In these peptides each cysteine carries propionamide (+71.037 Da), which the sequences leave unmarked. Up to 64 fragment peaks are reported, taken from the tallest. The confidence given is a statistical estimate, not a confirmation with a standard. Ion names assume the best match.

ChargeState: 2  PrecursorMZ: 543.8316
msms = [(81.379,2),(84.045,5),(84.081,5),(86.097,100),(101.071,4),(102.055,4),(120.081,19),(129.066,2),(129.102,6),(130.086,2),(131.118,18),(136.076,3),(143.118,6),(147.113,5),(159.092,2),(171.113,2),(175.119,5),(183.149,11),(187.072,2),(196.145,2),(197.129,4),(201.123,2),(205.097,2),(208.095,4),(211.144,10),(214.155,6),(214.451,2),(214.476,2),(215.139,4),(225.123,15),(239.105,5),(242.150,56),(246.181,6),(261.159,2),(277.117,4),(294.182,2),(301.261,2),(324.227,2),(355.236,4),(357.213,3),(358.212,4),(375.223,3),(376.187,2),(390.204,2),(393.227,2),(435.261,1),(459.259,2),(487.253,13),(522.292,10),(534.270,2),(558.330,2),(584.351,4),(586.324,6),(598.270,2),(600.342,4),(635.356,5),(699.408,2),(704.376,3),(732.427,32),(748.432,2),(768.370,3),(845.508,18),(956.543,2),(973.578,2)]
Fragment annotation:
y1 +K	147.11
y2 +V	246.18
y3 +E	375.22
y4 +F	522.29
y6 +PI	732.43
y7 +L	845.51
y8 +Q	973.58
b2 +IQ	242.15
b3 +L	355.24
y1-H2O	129.10
y1-NH3	130.09
y3-H2O	357.21
y8-NH3	956.54
b2-NH3	225.12
b4-NH3	435.26
a2	214.16
int. LP-CO	183.15
int. LP	211.14
int. IF	261.16
int. FE	277.12
int. LPI	324.23
int. PIF	358.21
int. FEV	376.19
int. IFE	390.20
int. PIFE	487.25
int. PIFEV	586.32
imm. E-H2O	84.05
imm. K-NH3	84.08
imm. L/I	86.10
imm. Q	101.07
imm. E	102.06
imm. F	120.08
Proposed peptide: IQLPIFEVK (prob. 99%)
Error: +0.2 ppm; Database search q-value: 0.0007; Source protein: Cell growth-regulating nucleolar protein-like winged helix domain-containing protein (PANT1444_LOCUS18227, A0A7S0HYL0); Protein positions: 53-61; Observed mass: 1085.649 Da

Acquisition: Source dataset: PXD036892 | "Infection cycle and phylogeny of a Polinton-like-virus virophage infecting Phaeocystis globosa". Conditions of this sample: method: Q Exactive HF. Proteins were cut into peptides with trypsin. Fragmentation | HCD.